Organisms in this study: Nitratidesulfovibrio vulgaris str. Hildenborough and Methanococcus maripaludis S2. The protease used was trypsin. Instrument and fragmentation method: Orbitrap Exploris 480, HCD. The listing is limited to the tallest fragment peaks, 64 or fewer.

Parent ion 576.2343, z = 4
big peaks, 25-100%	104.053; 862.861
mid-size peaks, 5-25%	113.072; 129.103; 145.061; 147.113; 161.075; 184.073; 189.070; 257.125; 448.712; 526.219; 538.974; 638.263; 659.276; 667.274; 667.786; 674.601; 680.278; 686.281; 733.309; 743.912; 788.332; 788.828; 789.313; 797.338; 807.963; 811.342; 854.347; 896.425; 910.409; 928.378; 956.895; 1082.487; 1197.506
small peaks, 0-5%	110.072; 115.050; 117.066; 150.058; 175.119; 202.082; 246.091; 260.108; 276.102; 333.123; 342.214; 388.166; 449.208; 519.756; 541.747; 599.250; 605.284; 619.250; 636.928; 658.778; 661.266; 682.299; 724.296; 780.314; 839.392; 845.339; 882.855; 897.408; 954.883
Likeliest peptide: GGMGSGMMQMHDGEGPHRGQNM
Chance of being right: 0.99
Modifications: none
Formula: C88H140N32O31S5
Monoisotopic mass: 2300.8966 Da
Protein match: Zinc resistance-associated protein homolog (DVU_3384, Q725P0)
Order not fixed by the main ion series: G13-E14, P16-H17, R18-Q20
Fragment ions: 104.053 = imm. M | 862.861 = y15++ | 667.786 = y12++ | 788.828 = y14-NH3++ | 733.309 = y13++ | 686.281 = y19+++ | 638.263 = y17+++ | 797.338 = y14++ | 667.274 = y18+++ | 956.895 = y17++ | 788.332 = y14-H2O++ | 680.278 = b20+++ | 184.073 = internal GSG-H2O | 448.712 = y8++ | 161.075 = internal GM-CO | 189.070 = internal GM | 1082.487 = y10+ | 854.347 = y15-NH3++ | 896.425 = y8+ | 928.378 = y16++ | 659.276 = y12-NH3++ | 1197.506 = y11+ | 145.061 = internal GS | 260.108 = internal MQ | 246.091 = b3+ | 541.747 = y10++ | 117.066 = internal GS-CO | 619.250 = y16+++ | 115.050 = b2+ | 599.250 = y11++ | 605.284 = y5+ | 110.072 = imm. H | 276.102 = internal MGS | 150.058 = y1+ | 333.123 = internal GMGS | 658.778 = y12-H2O++ | 202.082 = internal GSG | 724.296 = y13-H2O++ | 839.392 = y7+
Probable second peptide in the scan: GGKVENMFDR (2+, m/z 576.78): 175.119 = y1+ | 342.214 = b4+ | 682.299 = y5+ | 811.342 = y6+ | 910.409 = y7+